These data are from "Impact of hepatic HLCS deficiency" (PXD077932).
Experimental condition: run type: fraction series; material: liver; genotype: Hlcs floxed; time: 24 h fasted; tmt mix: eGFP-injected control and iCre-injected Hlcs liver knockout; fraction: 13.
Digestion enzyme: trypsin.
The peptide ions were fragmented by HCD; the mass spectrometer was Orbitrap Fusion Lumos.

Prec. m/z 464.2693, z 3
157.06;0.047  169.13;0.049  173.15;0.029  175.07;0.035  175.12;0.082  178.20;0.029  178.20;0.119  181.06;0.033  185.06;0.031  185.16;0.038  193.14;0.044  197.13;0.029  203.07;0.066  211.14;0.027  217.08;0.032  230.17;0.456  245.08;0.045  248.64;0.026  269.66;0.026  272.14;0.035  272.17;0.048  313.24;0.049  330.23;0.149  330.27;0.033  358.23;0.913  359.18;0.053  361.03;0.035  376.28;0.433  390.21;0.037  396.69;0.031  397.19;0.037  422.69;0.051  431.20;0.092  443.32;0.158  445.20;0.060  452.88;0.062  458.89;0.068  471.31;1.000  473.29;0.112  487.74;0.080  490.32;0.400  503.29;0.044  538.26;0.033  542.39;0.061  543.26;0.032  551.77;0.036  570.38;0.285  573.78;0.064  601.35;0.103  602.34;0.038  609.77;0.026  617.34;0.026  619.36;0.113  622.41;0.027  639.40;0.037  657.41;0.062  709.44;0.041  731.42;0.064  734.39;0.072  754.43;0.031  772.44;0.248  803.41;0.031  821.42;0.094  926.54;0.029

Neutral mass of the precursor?
M = (m/z − 1.00728) × 3 = 1389.786 Da.

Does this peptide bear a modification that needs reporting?
Affirmative: a TMT 6/10/11-plex tag on the N-terminus and a TMT 6/10/11-plex tag on K8.

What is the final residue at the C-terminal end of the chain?
That is lysine (K).

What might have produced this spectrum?
[TMT6plex]-QLVSDENK[TMT6plex], probability 0.99

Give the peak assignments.
175.07 -> int. SD-CO; 185.06 -> int. SD-H2O; 203.07 -> int. SD; 217.08 -> int. DE-CO; 230.17 -> cleaved tag; 245.08 -> int. DE; 330.23 -> a_1; 358.23 -> b_1; 376.28 -> y_1; 443.32 -> a_2; 471.31 -> b_2; 473.29 -> y_2-NH3; 490.32 -> y_2; 542.39 -> a_3; 570.38 -> b_3; 601.35 -> y_3-H2O; 602.34 -> y_3-NH3; 619.36 -> y_3; 639.40 -> b_4-H2O; 657.41 -> b_4; 734.39 -> y_4; 754.43 -> b_5-H2O; 772.44 -> b_5; 803.41 -> y_5-H2O; 821.42 -> y_5

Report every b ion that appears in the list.
b1, b2, b3, b4 and b5.

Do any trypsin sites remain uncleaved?
Count: 0.

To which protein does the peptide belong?
Large ribosomal subunit protein uL3m (Mrpl3, Q99N95), residues 63 to 70.

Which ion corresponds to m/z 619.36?
The ion y_3 accounts for m/z 619.36: the last 3 residues (ENK), charge 1+.